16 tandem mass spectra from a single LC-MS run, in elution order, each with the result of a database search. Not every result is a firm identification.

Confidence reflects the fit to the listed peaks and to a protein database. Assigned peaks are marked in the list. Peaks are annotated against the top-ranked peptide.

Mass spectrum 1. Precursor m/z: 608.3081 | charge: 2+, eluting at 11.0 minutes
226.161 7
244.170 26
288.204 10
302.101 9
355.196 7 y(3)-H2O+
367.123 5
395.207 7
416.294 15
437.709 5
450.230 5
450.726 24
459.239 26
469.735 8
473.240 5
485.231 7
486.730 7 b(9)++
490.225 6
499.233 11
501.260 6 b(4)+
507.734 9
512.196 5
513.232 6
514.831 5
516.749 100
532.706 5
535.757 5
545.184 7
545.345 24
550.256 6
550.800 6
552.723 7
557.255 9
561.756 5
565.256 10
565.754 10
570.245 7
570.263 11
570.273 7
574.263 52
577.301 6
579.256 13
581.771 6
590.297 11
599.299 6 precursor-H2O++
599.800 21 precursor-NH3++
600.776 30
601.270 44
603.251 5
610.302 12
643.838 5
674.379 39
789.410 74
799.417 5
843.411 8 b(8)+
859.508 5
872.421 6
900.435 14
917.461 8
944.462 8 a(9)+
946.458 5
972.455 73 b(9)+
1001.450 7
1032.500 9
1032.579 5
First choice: IC[Carbamidomethyl]ARPSGTEPK
P(correct): 90%
Not ruled out: -
Precursor error: -5.0 ppm
Matched intensity: 15%
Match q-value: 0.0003

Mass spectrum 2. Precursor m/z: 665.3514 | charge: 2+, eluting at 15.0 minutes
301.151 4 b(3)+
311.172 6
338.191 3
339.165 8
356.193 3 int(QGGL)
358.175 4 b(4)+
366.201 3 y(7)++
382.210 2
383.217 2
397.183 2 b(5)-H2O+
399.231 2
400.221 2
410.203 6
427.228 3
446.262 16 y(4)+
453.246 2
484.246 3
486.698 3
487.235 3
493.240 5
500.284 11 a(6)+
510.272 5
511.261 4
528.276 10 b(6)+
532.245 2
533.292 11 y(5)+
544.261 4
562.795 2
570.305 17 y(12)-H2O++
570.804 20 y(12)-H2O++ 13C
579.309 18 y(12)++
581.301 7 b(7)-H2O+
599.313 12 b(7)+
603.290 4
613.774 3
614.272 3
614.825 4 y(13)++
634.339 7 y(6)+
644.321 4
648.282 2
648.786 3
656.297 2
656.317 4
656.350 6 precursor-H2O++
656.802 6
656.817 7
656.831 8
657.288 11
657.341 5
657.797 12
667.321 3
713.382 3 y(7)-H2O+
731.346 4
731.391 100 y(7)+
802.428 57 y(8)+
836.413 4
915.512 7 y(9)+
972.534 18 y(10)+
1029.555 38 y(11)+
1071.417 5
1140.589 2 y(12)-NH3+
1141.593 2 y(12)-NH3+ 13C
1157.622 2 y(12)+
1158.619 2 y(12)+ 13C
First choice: TAQGGLAPTSPTTK
P(correct): 65%
Not ruled out: TAQGGIAPTSPTTK (30%)

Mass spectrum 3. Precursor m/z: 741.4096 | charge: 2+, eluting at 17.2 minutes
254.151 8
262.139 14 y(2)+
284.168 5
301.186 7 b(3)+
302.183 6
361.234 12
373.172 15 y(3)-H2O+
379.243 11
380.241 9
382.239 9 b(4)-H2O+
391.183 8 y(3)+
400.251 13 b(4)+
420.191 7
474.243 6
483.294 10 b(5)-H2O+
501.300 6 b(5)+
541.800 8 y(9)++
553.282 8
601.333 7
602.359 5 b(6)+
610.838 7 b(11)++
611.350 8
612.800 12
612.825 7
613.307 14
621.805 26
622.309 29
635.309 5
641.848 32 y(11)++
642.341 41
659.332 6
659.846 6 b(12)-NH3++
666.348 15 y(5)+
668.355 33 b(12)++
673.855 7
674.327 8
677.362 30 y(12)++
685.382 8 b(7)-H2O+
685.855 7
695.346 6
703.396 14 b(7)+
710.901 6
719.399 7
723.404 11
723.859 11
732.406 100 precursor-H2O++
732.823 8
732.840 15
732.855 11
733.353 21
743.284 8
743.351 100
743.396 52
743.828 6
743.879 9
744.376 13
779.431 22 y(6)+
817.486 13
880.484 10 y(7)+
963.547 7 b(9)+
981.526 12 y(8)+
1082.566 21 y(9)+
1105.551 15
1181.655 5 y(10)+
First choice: KATVTTTIFKEDK
P(correct): 99%
Not ruled out: -
Precursor error: -6.1 ppm
Matched intensity: 43%
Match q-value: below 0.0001

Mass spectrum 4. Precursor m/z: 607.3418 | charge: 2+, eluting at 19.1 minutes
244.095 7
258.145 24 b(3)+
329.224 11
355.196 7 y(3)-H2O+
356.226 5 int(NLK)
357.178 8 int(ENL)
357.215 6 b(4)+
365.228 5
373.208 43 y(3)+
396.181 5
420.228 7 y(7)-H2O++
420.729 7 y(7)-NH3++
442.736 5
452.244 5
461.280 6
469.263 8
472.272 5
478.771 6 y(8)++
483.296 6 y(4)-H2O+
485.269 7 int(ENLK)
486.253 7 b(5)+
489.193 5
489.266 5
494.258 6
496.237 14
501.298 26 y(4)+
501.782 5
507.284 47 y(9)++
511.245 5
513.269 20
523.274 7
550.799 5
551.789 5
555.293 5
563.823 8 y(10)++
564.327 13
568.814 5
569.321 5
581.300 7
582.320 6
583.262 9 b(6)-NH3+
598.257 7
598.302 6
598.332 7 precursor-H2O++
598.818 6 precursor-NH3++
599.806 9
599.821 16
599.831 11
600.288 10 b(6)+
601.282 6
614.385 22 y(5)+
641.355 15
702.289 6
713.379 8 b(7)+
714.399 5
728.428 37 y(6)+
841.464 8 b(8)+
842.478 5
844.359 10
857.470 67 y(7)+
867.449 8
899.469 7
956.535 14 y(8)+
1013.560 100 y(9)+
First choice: SIGVENLKPEK
P(correct): 99%
Not ruled out: -
Precursor error: -1.9 ppm
Matched intensity: 64%
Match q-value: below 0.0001

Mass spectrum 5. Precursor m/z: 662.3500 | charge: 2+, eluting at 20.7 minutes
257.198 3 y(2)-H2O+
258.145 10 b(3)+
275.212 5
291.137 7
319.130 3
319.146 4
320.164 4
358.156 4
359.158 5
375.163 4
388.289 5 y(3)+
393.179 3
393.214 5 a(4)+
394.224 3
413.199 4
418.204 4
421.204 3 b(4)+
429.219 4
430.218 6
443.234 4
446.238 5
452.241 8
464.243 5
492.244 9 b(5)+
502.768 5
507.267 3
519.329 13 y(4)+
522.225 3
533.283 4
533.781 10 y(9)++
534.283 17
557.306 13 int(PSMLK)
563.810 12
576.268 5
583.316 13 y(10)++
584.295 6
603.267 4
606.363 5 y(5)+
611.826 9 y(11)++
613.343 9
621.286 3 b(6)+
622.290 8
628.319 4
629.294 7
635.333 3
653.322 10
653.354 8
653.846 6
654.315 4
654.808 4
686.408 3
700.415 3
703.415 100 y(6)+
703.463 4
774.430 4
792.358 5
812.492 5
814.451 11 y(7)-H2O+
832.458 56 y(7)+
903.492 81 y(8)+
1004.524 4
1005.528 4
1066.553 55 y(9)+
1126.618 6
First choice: TGVYAEPSMLKK
P(correct): 99%
Not ruled out: -
Precursor error: -3.8 ppm
Matched intensity: 63%
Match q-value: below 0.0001

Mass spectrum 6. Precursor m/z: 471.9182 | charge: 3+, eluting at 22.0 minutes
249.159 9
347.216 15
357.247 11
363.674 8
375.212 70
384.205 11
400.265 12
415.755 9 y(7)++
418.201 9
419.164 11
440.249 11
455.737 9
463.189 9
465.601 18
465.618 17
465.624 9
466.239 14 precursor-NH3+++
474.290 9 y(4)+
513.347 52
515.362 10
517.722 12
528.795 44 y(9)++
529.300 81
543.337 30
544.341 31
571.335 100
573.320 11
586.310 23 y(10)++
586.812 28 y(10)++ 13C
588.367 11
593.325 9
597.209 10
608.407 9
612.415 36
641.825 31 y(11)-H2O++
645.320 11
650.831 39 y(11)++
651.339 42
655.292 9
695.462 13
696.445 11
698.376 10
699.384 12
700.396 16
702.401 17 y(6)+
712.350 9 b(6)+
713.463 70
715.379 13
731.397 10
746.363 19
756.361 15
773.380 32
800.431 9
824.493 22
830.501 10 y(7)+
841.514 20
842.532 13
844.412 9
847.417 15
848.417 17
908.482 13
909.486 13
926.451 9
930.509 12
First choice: IEDPEKEVEVVK
P(correct): 99%
Not ruled out: -
Precursor error: -5.0 ppm
Matched intensity: 18%
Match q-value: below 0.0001
Probably co-isolated: ARFPVQTVIRPK (3+), giving 375.212 b(3)+, 400.265 y(3)+, 513.347 y(4)+, 571.335 b(5)+, 612.415 y(5)+, 713.463 y(6)+

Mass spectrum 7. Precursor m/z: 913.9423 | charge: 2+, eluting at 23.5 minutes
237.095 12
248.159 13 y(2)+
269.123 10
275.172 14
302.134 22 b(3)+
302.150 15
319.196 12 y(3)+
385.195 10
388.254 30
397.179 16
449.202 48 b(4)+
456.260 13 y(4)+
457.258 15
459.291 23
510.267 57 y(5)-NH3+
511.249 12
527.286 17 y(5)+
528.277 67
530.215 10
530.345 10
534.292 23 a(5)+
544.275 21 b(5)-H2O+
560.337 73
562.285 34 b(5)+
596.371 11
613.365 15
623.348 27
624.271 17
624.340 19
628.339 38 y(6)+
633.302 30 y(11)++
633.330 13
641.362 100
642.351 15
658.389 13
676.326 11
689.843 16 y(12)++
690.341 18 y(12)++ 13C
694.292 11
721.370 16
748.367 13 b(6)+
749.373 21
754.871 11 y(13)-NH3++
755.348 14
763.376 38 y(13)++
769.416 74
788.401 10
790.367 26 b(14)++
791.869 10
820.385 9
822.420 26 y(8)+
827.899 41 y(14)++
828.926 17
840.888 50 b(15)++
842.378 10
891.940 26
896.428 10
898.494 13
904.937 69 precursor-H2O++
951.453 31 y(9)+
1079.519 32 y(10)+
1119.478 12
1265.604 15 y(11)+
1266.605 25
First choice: TAEFLWQEGHTAHATK
P(correct): 99%
Not ruled out: -
Precursor error: -2.6 ppm
Matched intensity: 46%
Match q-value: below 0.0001

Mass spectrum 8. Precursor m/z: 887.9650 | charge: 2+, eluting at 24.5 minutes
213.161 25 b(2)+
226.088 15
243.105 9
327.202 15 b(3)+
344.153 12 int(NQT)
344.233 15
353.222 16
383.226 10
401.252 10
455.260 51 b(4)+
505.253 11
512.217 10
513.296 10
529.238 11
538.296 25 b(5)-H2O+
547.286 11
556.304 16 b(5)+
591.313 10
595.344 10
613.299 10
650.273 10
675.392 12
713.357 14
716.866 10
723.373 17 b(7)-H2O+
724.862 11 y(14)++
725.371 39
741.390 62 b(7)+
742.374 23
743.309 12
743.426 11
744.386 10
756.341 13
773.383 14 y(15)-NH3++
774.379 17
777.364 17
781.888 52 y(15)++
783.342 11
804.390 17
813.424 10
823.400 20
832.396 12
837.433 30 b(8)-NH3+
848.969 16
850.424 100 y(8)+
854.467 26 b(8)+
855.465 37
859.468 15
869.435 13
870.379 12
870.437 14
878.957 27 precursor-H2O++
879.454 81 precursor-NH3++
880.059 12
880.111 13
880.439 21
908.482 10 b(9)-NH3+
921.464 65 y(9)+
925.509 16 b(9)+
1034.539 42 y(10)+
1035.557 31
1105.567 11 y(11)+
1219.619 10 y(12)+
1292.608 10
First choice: IVNQTNALAGSTTESLR
P(correct): 99%
Not ruled out: -
Precursor error: -3.7 ppm
Matched intensity: 54%
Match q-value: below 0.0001

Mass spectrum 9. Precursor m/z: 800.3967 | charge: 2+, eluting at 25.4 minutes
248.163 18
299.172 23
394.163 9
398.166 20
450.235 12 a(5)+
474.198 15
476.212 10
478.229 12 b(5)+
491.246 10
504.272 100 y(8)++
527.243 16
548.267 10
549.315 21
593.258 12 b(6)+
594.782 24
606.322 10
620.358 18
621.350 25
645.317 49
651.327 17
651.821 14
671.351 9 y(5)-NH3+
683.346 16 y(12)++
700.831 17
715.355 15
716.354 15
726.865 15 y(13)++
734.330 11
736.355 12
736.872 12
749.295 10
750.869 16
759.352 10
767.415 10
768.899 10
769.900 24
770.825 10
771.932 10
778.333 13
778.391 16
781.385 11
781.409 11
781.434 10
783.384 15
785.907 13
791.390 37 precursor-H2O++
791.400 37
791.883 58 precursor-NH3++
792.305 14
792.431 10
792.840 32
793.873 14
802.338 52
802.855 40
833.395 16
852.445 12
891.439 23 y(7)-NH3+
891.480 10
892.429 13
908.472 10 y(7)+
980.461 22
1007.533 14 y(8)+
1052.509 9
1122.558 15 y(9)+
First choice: FSSGVDVGYYPRPR
P(correct): 90%
Not ruled out: -
Precursor error: -3.3 ppm
Matched intensity: 28%
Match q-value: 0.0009

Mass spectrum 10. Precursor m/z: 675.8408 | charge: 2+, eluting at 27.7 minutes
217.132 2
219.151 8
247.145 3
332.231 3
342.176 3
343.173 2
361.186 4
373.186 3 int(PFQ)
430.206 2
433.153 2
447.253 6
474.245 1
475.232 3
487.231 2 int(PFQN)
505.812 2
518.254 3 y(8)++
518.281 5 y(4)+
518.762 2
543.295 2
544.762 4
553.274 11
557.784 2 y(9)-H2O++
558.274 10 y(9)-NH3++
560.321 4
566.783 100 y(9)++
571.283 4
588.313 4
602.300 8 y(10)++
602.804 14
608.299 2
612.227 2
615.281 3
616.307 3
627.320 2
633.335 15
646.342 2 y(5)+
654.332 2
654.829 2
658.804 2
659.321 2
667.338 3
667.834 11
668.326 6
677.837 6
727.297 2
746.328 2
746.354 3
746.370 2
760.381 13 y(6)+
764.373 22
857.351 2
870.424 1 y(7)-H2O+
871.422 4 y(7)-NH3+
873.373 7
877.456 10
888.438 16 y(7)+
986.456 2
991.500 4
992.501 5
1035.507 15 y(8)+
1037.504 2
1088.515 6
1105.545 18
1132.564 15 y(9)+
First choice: FAPFQNQEEIK
P(correct): 90%
Not ruled out: -
Precursor error: +4.1 ppm
Matched intensity: 46%
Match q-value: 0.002
Probably co-isolated: FVNNLMWDGKK (2+), giving 247.145 b(2)+, 332.231 y(3)+, 361.186 b(3)+, 447.253 y(4)+, 475.232 b(4)+, 588.313 b(5)+, 633.335 y(5)+, 764.373 y(6)+, 877.456 y(7)+, 991.500 y(8)+, 1105.545 y(9)+

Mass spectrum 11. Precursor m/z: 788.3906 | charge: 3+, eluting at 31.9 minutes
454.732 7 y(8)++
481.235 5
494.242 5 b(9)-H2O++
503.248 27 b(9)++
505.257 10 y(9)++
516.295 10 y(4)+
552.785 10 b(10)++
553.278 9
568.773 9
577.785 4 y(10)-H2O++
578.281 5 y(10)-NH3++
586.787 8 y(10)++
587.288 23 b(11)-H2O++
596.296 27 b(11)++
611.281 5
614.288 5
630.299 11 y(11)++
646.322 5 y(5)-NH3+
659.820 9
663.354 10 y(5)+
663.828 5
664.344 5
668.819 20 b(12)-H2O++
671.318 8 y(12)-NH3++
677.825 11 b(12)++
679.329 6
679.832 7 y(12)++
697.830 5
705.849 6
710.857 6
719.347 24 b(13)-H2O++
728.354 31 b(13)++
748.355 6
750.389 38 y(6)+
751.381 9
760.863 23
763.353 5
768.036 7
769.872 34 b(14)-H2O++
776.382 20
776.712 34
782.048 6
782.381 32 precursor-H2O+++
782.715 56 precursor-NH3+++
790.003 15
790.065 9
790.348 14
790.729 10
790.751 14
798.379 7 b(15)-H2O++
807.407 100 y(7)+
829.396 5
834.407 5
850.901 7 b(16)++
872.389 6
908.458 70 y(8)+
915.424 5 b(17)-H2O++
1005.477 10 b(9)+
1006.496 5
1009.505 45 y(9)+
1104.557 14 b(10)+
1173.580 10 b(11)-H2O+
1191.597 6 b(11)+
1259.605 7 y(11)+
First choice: KPFETTATEVSYTTGSFNLNR
P(correct): 90%
Not ruled out: -
Precursor error: +2.5 ppm
Matched intensity: 73%
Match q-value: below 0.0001

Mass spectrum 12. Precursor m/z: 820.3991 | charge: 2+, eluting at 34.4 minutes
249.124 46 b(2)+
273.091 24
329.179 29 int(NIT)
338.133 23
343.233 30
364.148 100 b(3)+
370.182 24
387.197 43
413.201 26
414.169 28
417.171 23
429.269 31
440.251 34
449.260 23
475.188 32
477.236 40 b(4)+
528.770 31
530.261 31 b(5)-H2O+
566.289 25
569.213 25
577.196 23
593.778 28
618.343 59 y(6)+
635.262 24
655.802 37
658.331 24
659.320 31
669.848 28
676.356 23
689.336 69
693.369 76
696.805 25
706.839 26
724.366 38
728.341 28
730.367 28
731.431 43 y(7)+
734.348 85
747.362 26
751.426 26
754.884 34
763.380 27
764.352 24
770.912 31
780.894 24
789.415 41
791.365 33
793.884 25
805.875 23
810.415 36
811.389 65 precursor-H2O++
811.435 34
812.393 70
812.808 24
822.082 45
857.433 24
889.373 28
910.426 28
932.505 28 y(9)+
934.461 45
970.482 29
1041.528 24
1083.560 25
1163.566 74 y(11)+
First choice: TFDIAC[Carbamidomethyl]SNITIAGEK
P(correct): 90%
Not ruled out: -
Precursor error: -5.3 ppm
Matched intensity: 23%
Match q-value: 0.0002

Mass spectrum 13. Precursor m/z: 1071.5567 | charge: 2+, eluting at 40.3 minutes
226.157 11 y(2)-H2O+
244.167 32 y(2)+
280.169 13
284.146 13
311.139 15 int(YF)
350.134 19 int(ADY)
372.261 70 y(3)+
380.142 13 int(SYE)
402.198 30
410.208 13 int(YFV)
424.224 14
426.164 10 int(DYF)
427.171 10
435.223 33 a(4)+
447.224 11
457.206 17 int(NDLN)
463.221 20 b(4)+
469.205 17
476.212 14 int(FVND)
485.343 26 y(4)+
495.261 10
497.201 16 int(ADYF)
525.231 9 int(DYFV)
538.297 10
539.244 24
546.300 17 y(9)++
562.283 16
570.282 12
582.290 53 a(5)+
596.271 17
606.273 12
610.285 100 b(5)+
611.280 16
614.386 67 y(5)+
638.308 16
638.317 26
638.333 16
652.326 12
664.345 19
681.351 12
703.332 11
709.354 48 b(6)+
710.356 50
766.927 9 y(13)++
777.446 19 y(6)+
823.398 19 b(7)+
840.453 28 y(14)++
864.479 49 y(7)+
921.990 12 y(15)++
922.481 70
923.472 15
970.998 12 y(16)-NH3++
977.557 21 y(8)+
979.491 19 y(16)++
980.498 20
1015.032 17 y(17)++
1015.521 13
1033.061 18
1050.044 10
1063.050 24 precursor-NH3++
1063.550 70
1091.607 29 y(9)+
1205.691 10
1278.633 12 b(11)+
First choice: LADYFVNDLNISYEIKPK
P(correct): 99%
Not ruled out: -
Precursor error: -2.6 ppm
Matched intensity: 59%
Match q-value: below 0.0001

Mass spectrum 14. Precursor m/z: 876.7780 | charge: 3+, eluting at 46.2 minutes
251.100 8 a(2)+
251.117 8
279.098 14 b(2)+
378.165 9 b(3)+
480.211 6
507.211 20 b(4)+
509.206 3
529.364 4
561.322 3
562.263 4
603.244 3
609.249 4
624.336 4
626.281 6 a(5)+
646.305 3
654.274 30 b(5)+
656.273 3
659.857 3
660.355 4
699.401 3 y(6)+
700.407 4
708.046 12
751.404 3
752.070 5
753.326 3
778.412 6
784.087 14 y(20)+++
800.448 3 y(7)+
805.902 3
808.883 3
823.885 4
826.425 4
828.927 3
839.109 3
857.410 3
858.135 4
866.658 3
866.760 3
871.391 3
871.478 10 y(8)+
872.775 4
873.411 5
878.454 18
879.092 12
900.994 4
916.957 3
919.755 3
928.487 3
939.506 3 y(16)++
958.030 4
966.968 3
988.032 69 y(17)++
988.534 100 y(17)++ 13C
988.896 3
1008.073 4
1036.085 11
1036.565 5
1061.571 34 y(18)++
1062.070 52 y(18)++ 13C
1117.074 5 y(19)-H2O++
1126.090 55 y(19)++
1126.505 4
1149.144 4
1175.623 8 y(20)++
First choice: DYVEFPSQLLEHWLATPEVLNK
P(correct): 90%
Not ruled out: -
Precursor error: -5.7 ppm
Matched intensity: 68%
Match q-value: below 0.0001

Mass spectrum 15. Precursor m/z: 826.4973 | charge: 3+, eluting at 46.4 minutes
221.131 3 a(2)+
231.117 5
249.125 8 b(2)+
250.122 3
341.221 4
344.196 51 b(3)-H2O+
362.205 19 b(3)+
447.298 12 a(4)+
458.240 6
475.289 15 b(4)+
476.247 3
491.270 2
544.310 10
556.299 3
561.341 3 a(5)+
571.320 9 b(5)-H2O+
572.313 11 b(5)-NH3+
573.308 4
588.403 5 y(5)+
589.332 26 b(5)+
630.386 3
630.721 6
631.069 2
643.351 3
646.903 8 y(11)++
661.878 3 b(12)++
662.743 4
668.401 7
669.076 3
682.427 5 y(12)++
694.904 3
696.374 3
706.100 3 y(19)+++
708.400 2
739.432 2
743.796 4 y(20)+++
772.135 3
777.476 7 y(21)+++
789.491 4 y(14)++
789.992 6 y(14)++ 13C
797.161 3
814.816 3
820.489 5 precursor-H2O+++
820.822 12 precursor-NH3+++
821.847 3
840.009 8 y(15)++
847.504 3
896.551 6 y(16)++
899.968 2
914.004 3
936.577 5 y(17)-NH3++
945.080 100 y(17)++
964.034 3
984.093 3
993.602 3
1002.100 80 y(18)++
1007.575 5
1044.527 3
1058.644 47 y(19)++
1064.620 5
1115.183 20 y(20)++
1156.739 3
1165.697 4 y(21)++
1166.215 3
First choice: FTILNPLTTIAHINNILSIIKK
P(correct): 99%
Not ruled out: -
Precursor error: -3.2 ppm
Matched intensity: 80%
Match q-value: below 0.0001

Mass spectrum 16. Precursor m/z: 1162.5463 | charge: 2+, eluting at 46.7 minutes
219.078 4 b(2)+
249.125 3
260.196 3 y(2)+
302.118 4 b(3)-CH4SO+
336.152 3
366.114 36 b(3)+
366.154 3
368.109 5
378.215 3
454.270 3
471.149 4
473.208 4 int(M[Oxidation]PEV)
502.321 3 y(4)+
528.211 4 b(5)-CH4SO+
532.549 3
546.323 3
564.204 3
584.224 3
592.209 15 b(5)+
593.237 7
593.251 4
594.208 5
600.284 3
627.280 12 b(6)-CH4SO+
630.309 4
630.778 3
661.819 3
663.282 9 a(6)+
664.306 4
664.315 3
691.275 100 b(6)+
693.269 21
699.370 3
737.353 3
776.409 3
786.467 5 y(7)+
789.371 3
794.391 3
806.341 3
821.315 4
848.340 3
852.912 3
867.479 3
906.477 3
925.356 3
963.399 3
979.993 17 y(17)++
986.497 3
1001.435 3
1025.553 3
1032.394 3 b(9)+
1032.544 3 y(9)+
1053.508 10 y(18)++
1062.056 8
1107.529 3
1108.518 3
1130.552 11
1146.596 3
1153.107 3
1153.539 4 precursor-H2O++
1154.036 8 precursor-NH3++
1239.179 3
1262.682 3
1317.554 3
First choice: M[Oxidation]AM[Oxidation]PEVPEDIFMDGLNELLK
P(correct): 90%
Not ruled out: -
Precursor error: -0.2 ppm
Matched intensity: 58%
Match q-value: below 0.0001

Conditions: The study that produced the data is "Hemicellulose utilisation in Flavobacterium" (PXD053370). The sample derives from Flavobacterium sp. F52. Sample conditions: strain: DSM2064 (UW101); material: whole cells; medium: minimal A medium with xyloglucan. The sample was digested using trypsin. Spectra were acquired on Orbitrap Fusion.